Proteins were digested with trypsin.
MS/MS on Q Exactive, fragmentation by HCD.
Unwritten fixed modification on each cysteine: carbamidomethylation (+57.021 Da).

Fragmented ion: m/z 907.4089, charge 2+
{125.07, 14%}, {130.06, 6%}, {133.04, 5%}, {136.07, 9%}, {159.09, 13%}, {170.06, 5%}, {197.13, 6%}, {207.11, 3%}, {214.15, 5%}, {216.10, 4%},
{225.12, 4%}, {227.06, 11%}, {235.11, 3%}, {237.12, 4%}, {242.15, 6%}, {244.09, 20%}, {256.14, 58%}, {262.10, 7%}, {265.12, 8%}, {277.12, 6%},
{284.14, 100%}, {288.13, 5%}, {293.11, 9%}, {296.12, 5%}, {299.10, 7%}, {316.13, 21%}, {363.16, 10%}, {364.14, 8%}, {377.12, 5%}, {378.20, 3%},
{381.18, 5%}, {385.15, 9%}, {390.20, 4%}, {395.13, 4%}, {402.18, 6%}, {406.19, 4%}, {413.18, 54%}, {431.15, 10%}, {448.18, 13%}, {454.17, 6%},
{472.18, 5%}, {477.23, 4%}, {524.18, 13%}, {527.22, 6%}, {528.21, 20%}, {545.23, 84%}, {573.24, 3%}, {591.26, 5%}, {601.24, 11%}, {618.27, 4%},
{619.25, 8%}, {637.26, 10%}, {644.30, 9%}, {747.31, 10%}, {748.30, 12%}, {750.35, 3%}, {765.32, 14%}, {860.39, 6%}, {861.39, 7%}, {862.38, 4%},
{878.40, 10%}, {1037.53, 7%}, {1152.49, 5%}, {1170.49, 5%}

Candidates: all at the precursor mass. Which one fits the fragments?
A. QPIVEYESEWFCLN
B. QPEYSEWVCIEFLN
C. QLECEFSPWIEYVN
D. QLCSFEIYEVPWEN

D fits best. Number of matched b and y ions: 0 for A, 0 for B, 1 for C and 8 for D.

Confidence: very high
Interpreted peaks:
y2 +EN 262.10
y3 +W 448.18
y4 +P 545.23
y5 +V 644.30
b2 +QL 242.15
b3 +C 402.18
b6 +SFE 765.32
b7 +I 878.40
y2-18 244.09
y3-17 431.15
y4-18 527.22
y4-17 528.21
b2-17 225.12
b4-17 472.18
b5-18 618.27
b5-17 619.25
b6-18 747.31
b6-17 748.30
b7-18 860.39
b9-18 1152.49
a2 214.15
int VP 197.13
int SF-28 207.11
int SF 235.11
int PW-28 256.14
int YE-28 265.12
int FE 277.12
int PW 284.14
int WE-28 288.13
int YE 293.11
int WE 316.13
int SFE 364.14
int CSF-18 377.12
int FEI 390.20
int CSF 395.13
int EIY 406.19
int PWE 413.18
int SFEI 477.23
int CSFE 524.18
imm C(cam) 133.04
imm Y 136.07
imm W 159.09